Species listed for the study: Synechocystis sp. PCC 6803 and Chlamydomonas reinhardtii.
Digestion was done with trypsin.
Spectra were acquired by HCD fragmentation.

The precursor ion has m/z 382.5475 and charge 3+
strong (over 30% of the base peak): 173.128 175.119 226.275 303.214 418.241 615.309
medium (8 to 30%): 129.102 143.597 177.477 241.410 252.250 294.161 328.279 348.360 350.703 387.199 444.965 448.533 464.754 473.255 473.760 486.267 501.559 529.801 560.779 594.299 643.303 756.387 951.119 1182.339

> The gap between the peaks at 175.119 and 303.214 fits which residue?
Observed difference: 128.095. Matching residue: lysine (K). Residue mass: 128.095.

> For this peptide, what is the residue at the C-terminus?
Arginine, R.

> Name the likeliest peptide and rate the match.
SLREELDKR
Confidence in the match: 99%

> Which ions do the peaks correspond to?
y2-NH3++: 143.597
a2: 173.128
y1: 175.119
y2: 303.214
y3: 418.241
y7++: 473.255
y7++ M+1: 473.760
b4: 486.267
y8++: 529.801
b5: 615.309

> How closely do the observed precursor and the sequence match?
With a calculated m/z of 382.5473, the error comes to +0.6 ppm.

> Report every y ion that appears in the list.
y1, y2, y3, y7 and y8.